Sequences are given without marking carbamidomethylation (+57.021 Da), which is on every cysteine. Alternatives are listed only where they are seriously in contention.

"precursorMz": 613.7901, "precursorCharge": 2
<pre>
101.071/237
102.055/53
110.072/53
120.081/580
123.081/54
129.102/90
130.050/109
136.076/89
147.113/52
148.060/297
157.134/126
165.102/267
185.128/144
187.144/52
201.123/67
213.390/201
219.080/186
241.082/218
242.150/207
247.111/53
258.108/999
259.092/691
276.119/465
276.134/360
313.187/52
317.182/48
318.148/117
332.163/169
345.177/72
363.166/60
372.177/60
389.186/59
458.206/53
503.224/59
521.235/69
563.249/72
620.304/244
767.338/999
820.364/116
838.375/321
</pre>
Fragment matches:
imm. Q	101.071
imm. E	102.055
imm. F	120.081
y1-H2O	130.050
y1	148.060
AL-CO internal	157.134
AL internal	185.128
M(ox)A internal	219.080
LQ internal	242.150
VM(ox) internal	247.111
y2-H2O	258.108
y2-NH3	259.092
y2	276.119
b2	276.134
ALQ internal	313.187
AVM(ox) internal	318.148
M(ox)AL internal	332.163
SSAV internal	345.177
b3	363.166
y3-NH3	372.177
AVM(ox)A internal	389.186
b5-H2O	503.224
b5	521.235
b6	620.304
b7	767.338
b8-H2O	820.364
b8	838.375
Suggested sequence: FQSSAVM(ox)ALQE
ID confidence: 99%
Modifications: oxidation on M7; Chemical formula: C52H83N13O19S; Share of listed intensity explained: 84%; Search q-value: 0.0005; Observed mass: 1225.566 Da; Peptide ends: one end was not made by the enzyme; Residues the ladder does not order: F1-Q2, S4-A5

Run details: Species: Homo sapiens. Sample details: strain: U2OS; material: cell lysate pull-down (bound fraction); extract: nanotrap immunoprecipitation. Proteins were cut into peptides with trypsin. Spectra from Q Exactive HF. Fragments with a clear isotope pattern were recalculated as singly charged ions.